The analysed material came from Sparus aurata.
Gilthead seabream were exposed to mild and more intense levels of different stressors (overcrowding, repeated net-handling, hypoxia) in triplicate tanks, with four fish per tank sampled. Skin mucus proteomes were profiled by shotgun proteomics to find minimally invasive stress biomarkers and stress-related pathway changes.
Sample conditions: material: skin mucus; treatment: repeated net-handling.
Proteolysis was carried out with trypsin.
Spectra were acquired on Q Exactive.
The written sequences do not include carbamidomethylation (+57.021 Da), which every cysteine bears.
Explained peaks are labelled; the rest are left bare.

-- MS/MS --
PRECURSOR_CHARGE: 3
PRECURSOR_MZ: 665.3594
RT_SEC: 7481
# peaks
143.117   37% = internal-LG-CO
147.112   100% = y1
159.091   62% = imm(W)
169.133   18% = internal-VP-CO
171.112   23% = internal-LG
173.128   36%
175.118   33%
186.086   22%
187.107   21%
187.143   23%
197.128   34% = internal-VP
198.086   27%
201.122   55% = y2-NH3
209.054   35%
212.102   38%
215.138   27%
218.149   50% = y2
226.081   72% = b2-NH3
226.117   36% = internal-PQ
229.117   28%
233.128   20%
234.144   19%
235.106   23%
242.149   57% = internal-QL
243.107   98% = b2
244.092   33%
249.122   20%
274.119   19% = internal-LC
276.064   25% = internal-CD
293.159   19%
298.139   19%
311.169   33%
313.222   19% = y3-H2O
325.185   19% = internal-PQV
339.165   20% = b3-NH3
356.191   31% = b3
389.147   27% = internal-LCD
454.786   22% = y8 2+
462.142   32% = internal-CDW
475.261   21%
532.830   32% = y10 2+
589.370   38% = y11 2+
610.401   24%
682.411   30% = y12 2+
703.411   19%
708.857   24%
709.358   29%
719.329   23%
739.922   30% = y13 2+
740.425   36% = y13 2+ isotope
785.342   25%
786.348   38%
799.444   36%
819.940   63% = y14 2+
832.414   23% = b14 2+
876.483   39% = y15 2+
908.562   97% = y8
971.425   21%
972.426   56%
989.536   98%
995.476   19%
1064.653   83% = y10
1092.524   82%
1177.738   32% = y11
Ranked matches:
#1 NQLCDWLGVPRPQVIAK: 99%
Modifications: only the fixed ones; Elemental formula: C89H144N26O24S; Mass error: -0.2 ppm; Bonds covered: 10 of 16; Species: Sparus aurata; Order not shown by the fragments: N1-Q2, G8-V9, P10-V14